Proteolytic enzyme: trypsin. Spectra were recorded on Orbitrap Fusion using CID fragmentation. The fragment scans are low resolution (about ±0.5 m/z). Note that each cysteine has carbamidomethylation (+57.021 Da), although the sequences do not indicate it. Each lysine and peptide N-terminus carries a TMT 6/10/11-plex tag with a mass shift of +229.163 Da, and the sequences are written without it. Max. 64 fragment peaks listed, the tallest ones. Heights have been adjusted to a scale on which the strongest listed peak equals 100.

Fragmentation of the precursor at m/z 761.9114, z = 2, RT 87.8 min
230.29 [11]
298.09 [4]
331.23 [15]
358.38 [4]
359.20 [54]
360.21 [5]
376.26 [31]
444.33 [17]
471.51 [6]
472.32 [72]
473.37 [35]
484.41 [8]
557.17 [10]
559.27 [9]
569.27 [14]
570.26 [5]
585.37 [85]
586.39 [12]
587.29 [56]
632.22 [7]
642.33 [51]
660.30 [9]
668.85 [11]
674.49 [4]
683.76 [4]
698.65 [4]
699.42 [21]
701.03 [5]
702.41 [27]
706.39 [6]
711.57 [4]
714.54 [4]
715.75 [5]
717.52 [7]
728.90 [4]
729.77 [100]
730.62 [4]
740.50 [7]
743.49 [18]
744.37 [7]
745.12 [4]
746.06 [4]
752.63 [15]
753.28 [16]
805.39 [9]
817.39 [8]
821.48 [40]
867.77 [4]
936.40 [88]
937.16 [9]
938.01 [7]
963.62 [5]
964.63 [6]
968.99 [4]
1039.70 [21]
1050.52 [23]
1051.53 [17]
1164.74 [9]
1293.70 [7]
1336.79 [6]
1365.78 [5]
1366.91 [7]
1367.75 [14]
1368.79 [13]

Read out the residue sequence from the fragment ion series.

The precursor appears at m/z 761.9114 with charge 2+; its neutral mass is 1521.808 Da.

From a start of water plus a proton (19.018), the y ions read from the C-terminal end:
y1 376.26: +357.24 = K(+229.16)
y2 473.37: +97.11 = P
y3 587.29: +113.92 = N
y4 702.41: +115.12 = D
y5 817.39: +114.98 = D
y6 964.63: +147.24 = F
y7 1051.53: +86.90 = S
y8 1164.74: +113.21 = L/I
Whole peptide (MH+) minus the last y ion: 358.08 = E with the terminal +229.16

b ions, from the N-terminus, starting at a proton (1.007):
b1 359.20: +358.19 = E with the terminal +229.16
b2 472.32: +113.12 = L/I
b3 559.27: +86.95 = S
b4 706.39: +147.12 = F
b5 821.48: +115.09 = D
b6 936.40: +114.92 = D
b7 1050.52: +114.12 = N
Final b -> MH+ less water: 454.28 = possibly K(+229.16) + P

The peptide assignment is ELSFDDNPK, for which the calculated mass is 1521.808 Da. The ladders do not distinguish L from I.

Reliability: 99%
Labelled peaks:
mz,ion
376.26,y1
473.37,y2
587.29,y3
702.41,y4
817.39,y5
964.63,y6
1051.53,y7
1164.74,y8
359.20,b1
472.32,b2
559.27,b3
706.39,b4
821.48,b5
936.40,b6
1050.52,b7
358.38,y1-H2O
331.23,a1
444.33,a2
360.21,b1 isotope